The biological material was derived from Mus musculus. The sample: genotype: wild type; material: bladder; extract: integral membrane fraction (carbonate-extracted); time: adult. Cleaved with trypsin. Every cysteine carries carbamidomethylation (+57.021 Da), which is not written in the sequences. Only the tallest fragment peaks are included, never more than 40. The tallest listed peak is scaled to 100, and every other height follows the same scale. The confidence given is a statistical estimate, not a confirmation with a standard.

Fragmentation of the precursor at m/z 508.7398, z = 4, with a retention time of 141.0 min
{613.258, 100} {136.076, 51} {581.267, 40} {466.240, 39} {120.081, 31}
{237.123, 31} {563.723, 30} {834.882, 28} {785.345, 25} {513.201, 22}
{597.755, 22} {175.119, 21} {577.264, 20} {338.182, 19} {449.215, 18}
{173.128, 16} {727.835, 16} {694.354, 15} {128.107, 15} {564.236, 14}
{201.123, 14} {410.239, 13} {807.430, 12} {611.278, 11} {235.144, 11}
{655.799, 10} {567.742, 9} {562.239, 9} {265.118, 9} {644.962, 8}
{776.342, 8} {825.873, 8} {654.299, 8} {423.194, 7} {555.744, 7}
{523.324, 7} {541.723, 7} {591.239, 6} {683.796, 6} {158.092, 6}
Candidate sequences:
  VTYVDFLAYDILDQYR + a calcium ion in place of two protons (+37.947 Da) (site open) (90%)
Precursor neutral mass: 2030.930 Da
Peak identities:
m/z 136.076: Y immonium
m/z 581.267: y4
m/z 466.240: y3
m/z 120.081: F immonium
m/z 237.123: int TY-CO
m/z 834.882: y13 2+
m/z 785.345: y12 2+
m/z 597.755: y9 2+
m/z 175.119: y1
m/z 338.182: y2
m/z 449.215: y3-NH3
m/z 173.128: a2
m/z 727.835: y11 2+
m/z 694.354: y5
m/z 564.236: y4-NH3
m/z 201.123: b2
m/z 807.430: y6
m/z 562.239: y8 2+
m/z 265.118: int TY
m/z 776.342: y12-H2O 2+
m/z 825.873: y13-H2O 2+
m/z 654.299: y10 2+
m/z 158.092: y1-NH3